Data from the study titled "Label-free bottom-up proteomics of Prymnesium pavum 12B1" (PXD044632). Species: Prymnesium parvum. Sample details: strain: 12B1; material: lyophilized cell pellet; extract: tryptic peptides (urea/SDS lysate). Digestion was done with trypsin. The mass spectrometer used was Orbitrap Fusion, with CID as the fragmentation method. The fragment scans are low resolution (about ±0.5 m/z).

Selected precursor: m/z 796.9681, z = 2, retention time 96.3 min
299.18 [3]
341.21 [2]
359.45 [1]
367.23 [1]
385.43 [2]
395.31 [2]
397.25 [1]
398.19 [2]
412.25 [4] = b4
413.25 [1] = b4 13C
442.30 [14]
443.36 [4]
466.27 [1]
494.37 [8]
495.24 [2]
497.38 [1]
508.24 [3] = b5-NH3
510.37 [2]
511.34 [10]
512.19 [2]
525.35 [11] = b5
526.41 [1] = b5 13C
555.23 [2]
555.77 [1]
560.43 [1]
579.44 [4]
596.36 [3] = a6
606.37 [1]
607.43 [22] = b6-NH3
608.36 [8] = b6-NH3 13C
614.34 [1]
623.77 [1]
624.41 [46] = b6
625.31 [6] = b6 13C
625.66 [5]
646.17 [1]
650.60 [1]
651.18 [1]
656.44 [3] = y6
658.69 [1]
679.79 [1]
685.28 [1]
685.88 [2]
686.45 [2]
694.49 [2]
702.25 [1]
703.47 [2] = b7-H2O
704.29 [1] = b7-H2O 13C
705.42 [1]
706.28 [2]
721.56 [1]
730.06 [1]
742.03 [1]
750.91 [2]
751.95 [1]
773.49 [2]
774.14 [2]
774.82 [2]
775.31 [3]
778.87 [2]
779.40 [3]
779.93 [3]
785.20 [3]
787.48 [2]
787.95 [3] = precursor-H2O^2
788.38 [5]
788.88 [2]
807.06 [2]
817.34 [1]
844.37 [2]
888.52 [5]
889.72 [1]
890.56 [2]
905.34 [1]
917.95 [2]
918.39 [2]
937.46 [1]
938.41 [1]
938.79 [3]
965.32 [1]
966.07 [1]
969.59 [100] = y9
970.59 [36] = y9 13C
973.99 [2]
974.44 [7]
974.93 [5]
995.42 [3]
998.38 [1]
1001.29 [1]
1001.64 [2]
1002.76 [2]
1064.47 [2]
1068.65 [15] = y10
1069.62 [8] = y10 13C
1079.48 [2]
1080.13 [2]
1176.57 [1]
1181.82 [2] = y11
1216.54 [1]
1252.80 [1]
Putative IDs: {"ILNALVPTDPTVLAR": "high"}
PTMs: none
Calculated mass: 1591.9297 Da
Precursor error: -5.1 ppm
Matched intensity: 60%
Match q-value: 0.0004
Source protein: UDP-N-acetylglucosamine--peptide N-acetylglucosaminyltransferase SPINDLY (AB1Y20_009950, A0AB34K5U3)
Protein positions: 556-570
Neutral mass: 1591.922 Da